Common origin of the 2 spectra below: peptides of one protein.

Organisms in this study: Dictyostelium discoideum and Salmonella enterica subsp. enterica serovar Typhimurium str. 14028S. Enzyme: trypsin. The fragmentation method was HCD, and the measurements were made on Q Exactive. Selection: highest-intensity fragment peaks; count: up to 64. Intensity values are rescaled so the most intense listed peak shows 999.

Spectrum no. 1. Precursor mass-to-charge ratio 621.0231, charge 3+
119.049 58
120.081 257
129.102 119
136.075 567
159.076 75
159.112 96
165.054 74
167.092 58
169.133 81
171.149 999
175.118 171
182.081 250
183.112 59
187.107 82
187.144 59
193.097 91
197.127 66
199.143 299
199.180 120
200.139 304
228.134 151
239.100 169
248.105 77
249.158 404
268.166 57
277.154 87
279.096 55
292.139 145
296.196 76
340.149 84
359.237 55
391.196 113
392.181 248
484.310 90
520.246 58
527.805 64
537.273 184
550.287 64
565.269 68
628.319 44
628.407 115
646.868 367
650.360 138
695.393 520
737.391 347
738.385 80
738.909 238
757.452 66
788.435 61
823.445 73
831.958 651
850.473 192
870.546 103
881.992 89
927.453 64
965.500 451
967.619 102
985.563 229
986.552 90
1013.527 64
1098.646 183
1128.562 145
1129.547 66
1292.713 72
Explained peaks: 171.149 is a2; 175.118 is y1; 199.143 is b2; 268.166 is b3-H2O; 359.237 is y3; 520.246 is int PH[Carbamidomethyl]LD; 628.407 is y6; 646.868 is y11++; 695.393 is y12++; 738.909 is y13++; 757.452 is y7; 788.435 is y14++; 823.445 is y15-NH3++; 831.958 is y15++; 870.546 is y8; 985.563 is y9; 1098.646 is y10; 1292.713 is y11
Best candidate: VVSVSPH[Carbamidomethyl]LDIEGLVIAR
Confidence: 0.90

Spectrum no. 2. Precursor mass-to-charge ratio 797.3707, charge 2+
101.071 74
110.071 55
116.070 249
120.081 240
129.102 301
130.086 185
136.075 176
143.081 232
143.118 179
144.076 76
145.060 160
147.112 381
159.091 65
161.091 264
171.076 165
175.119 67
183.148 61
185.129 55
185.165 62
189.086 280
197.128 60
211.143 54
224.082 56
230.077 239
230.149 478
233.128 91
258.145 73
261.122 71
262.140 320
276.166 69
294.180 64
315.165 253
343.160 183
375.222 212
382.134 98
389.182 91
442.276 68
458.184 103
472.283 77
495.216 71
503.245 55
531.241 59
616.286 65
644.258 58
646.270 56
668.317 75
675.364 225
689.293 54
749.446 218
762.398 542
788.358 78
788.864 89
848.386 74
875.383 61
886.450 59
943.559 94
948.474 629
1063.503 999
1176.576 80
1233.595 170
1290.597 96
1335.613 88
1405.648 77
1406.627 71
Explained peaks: 129.102 is y1-H2O; 130.086 is y1-NH3; 147.112 is y1; 159.091 is Imm-W; 161.091 is a2; 171.076 is b2-H2O; 189.086 is b2; 230.077 is int N[Deamidated]GG; 262.140 is y2; 343.160 is int N[Deamidated]GGI; 375.222 is y3; 503.245 is a6; 531.241 is b6; 646.270 is b7; 675.364 is y6; 762.398 is y7; 788.358 is prec-H2O++; 788.864 is prec-NH3++; 948.474 is y8; 1063.503 is y9; 1176.576 is y10; 1233.595 is y11; 1405.648 is y13
Best candidate: STN[Deamidated]GGIDWSSNVLDK
Confidence: 0.98

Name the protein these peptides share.
PDZ domain-containing protein (sort1, Q54GL5, Dictyostelium discoideum).

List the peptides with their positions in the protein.
STNGGIDWSSNVLDK (62-76), VVSVSPHLDIEGLVIAR (127-143).

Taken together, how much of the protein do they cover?
Coverage by residue: 32 of 771 (4%).